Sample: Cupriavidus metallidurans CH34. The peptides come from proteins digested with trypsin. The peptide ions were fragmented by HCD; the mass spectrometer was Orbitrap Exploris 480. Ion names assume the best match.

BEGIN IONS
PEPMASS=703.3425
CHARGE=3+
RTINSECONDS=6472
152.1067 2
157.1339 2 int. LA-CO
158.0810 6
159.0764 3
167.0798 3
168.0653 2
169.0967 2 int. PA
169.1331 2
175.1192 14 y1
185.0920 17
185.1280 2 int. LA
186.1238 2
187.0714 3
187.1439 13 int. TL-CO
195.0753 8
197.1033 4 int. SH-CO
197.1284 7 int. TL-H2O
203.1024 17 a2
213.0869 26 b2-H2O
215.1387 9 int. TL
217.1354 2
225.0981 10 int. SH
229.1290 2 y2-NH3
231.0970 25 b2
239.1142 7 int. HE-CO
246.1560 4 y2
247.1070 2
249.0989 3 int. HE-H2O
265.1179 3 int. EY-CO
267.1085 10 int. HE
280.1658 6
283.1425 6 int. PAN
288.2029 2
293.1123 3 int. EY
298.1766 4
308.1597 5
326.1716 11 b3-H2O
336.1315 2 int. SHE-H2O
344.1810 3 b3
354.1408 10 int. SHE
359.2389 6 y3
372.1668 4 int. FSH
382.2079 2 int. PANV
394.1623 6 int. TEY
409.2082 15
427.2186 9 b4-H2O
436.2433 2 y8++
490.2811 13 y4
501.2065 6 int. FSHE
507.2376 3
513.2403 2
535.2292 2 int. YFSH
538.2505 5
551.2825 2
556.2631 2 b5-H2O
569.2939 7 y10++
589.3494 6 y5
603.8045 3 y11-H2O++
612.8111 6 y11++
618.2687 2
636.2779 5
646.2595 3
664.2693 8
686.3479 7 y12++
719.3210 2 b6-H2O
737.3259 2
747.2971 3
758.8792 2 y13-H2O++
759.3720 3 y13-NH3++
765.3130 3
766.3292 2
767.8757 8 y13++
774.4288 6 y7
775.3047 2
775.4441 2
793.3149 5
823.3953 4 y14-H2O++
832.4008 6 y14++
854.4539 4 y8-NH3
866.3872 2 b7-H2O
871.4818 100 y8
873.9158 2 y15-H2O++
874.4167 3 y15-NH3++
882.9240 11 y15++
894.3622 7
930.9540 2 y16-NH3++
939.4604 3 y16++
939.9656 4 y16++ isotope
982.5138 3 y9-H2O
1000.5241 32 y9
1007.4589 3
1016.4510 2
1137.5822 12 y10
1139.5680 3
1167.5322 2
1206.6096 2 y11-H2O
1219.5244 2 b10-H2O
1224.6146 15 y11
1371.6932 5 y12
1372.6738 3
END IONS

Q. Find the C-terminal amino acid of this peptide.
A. The residue is arginine (R).

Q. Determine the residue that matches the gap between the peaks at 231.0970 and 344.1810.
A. Subtraction gives 113.0840, which matches the residue mass of leucine or isoleucine (L/I) (113.0841).

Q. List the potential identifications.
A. {"ETLTEYFSHEPANVMLAR": "firm"}

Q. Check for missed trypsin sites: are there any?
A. No.

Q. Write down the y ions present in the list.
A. y1, y2, y3, y4, y5, y7, y8, y9, y10, y11, y12, y13, y14, y15 and y16.

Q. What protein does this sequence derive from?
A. Transferase/phosphorylase (Rmet_0274, Q1LRR6), residues 221 to 238.

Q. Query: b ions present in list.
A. b2 and b3.